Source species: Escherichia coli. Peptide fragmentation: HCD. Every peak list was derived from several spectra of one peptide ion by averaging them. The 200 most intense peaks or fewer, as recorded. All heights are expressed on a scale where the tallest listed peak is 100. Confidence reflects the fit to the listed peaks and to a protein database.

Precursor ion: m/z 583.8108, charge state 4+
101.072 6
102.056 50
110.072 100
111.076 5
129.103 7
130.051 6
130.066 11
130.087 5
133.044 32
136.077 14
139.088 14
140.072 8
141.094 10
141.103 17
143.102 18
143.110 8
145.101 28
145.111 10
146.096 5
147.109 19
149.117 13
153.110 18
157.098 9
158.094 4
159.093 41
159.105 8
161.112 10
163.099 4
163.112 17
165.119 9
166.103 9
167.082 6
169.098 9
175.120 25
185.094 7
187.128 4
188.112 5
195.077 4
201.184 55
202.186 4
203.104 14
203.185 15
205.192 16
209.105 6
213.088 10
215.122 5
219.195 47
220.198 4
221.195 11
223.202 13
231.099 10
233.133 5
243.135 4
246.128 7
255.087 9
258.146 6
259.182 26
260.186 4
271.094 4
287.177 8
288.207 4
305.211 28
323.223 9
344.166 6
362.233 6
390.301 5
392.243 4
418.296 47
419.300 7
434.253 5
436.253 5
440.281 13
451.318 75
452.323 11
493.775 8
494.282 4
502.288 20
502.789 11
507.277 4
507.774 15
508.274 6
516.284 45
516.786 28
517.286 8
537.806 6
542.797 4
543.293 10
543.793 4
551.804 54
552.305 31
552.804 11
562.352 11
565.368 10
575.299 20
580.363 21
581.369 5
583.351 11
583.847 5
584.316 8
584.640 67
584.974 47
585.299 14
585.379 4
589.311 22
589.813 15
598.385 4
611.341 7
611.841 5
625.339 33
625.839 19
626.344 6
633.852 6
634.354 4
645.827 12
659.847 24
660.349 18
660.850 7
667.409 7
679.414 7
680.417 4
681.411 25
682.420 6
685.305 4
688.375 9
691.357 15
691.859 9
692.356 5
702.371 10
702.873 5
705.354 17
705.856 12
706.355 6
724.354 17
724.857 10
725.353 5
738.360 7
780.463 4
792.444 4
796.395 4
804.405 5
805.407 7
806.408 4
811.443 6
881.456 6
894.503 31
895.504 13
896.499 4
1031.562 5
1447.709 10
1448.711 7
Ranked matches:
  [iTRAQ8plex]-IFNTNHAFC[Carbamidomethyl]LETEK[iTRAQ8plex] (confidence 99%)
Mods: an iTRAQ 8-plex tag on the N-terminus, carbamidomethylation on C9 and an iTRAQ 8-plex tag on K14
Theoretical neutral mass: 2331.2143 Da
Protein: PTS system N-acetylglucosamine-specific EIICBA component (nagE, P09323)
Protein's organism: Escherichia coli
Annotated peaks:
- imm E, 102.06
- imm H, 110.07
- imm H 13C, 111.08
- imm C(cam), 133.04
- intact tag, 305.21
- a1, 390.30
- b1, 418.30
- b1 13C, 419.30
- y1, 451.32
- y1 13C, 452.32
- b6-H2O^2, 507.28
- b6-NH3^2, 507.77
- b6-NH3^2 13C, 508.27
- b6^2, 516.28
- b6^2 13C, 516.79
- b6^2 13C2, 517.29
- b7-H2O^2, 542.80
- b7-NH3^2, 543.29
- b7-NH3^2 13C, 543.79
- b7^2, 551.80
- b7^2 13C, 552.31
- b7^2 13C2, 552.80
- y2-H2O, 562.35
- b2, 565.37
- y2, 580.36
- y2 13C, 581.37
- b8^2, 625.34
- b8^2 13C, 625.84
- b8^2 13C2, 626.34
- b3, 679.41
- b3 13C, 680.42
- y3, 681.41
- y3 13C, 682.42
- b9^2, 705.35
- b9^2 13C, 705.86
- b9^2 13C2, 706.36
- b4, 780.46
- y4-H2O, 792.44
- b5, 894.50
- b5 13C, 895.50
- b5 13C2, 896.50
- b6, 1031.56